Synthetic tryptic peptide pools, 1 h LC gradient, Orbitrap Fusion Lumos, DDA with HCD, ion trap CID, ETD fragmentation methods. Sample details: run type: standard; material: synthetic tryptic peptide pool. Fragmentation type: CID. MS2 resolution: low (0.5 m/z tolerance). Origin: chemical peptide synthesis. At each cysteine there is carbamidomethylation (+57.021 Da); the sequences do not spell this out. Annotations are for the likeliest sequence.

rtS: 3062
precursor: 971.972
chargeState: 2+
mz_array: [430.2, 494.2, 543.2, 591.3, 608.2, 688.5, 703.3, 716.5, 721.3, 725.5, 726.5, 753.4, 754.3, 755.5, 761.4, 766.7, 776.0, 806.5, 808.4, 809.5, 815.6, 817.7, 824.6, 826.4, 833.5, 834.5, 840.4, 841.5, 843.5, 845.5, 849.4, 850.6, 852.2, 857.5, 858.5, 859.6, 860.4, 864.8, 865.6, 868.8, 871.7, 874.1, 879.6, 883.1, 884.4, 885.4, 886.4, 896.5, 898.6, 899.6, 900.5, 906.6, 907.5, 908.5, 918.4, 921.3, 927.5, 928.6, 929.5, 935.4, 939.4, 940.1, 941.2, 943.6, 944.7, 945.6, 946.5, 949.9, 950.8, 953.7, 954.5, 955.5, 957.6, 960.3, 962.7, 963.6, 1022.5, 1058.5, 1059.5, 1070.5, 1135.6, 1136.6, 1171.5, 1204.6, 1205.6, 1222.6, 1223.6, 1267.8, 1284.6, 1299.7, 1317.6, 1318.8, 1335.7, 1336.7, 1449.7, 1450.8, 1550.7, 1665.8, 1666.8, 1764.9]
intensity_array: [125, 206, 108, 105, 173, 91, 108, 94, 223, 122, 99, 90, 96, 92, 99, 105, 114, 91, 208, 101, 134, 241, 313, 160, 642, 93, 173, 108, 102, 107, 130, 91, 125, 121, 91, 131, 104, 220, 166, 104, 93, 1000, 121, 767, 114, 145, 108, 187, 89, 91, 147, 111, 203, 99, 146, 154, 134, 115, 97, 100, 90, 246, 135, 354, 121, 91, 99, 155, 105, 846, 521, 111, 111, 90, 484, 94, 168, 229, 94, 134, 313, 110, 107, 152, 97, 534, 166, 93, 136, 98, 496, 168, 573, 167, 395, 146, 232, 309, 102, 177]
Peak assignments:
| m/z | ion |
|---|---|
| 494.2 | y4 |
| 608.2 | y5 |
| 703.3 | y6-H2O |
| 721.3 | y6 |
| 754.3 | b7-H2O |
| 808.4 | y7 |
| 809.5 | y7+i |
| 833.5 | b15^2 |
| 857.5 | a8 |
| 883.1 | b16^2 |
| 885.4 | b8 |
| 907.5 | y16^2 |
| 921.3 | y8 |
| 962.7 | parent-H2O^2 |
| 1022.5 | b9 |
| 1058.5 | y9 |
| 1059.5 | y9+i |
| 1135.6 | b10 |
| 1136.6 | b10+i |
| 1171.5 | y10 |
| 1204.6 | b11-H2O |
| 1205.6 | b11-H2O+i |
| 1222.6 | b11 |
| 1223.6 | b11+i |
| 1284.6 | y11 |
| 1317.6 | b12-H2O |
| 1318.8 | b12-H2O+i |
| 1335.7 | b12 |
| 1336.7 | b12+i |
| 1449.7 | b13 |
| 1450.8 | b13+i |
| 1550.7 | b14 |
| 1665.8 | b15 |
| 1666.8 | b15+i |
| 1764.9 | b16 |
Possible sequences:
1. EELSAELLHLSLNTDVC (0.99)
Modified residues: only the fixed ones
Calculated mass: 1941.9354 Da
Intensity explained: 46%
Bond coverage: 12 of 16
Measured neutral mass: 1941.929 Da
Termini: one end was not made by the enzyme